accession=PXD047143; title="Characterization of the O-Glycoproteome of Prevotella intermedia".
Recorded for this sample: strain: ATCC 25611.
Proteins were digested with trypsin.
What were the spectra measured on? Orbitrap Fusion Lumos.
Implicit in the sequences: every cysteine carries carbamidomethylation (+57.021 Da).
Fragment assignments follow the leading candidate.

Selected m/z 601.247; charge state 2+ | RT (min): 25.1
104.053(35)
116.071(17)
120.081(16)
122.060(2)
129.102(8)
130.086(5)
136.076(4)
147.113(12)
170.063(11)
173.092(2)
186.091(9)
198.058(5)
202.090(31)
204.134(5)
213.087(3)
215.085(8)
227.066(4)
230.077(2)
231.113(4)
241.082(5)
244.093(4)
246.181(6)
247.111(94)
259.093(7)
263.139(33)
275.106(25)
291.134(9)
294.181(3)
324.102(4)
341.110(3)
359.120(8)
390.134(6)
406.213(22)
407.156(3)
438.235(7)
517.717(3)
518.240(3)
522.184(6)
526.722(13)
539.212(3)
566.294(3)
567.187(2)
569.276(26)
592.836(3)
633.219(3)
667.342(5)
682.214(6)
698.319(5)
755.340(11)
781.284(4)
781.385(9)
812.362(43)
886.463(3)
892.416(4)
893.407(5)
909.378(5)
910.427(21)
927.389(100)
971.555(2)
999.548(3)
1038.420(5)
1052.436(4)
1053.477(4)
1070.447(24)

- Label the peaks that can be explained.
  927.389 y8, 247.111 a2, 812.362 y7, 104.053 imm(M), 569.276 y4, 275.106 b2, 1070.447 y9, 406.213 y3, 526.722 y9-H2O²⁺, 147.113 y1, 755.340 y6, 359.120 internal DGGE, 129.102 y1-H2O, 259.093 internal E[+14.0157]D, 390.134 b3, 246.181 y2, 909.378 y8-H2O, 698.319 y5, 130.086 y1-NH3, 241.082 internal E[+14.0157]D-H2O, 136.076 imm(Y), 244.093 internal GGE, 1052.436 y9-H2O, 324.102 internal YC, 407.156 internal GGEY, 633.219 b6, 230.077 internal DGG

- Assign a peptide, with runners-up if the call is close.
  {"ME[+14.0157]DGGEYCVK": "90%"}

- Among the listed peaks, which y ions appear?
  y1, y2, y3, y4, y5, y6, y7, y8 and y9.